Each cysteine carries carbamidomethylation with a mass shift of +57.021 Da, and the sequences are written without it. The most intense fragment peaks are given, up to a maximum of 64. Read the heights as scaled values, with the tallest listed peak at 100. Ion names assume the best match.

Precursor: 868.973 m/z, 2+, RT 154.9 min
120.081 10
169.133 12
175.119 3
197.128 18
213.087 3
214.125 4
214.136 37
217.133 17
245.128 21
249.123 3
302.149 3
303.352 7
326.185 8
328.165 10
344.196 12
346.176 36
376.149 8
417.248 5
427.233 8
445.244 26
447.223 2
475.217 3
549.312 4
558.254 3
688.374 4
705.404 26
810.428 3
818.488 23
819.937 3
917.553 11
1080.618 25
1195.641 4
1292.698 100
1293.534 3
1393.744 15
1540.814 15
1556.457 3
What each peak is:
175.12 → y1 +R
549.31 → y4 +FNL
705.40 → y6 +GV
818.49 → y7 +L
917.55 → y8 +V
1080.62 → y9 +Y
1195.64 → y10 +D
1292.70 → y11 +P
1393.74 → y12 +T
1540.81 → y13 +F
197.13 → b2 +VP
344.20 → b3 +F
445.24 → b4 +T
688.37 → y6-NH3
810.43 → y14-H2O++
326.19 → b3-H2O
427.23 → b4-H2O
169.13 → a2
417.25 → a4
213.09 → int(PD)
217.13 → int(PF-CO)
245.13 → int(PF)
249.12 → int(FT)
328.17 → int(PFT-H2O)
346.18 → int(PFT)
376.15 → int(PDY)
475.22 → int(PDYV)
558.25 → int(PFTPD)
120.08 → imm. F
Peptide call: VPFTPDYVLGVFNLR [confident]
Modified residues: none; Chemical formula: C84H125N19O21; Theoretical neutral mass: 1735.9297 Da; Order not fixed by the main ion series: V1-P2, G10-V11, F12-L14

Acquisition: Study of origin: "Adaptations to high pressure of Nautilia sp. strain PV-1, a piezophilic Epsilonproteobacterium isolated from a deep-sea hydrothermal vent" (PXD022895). The biological source of the sample is Nautilia sp. PV-1. Sample conditions: strain: PV-1; material: cells; genome: NZ_CP026530. The protease here was trypsin. Mass spectrometer used: Q Exactive HF.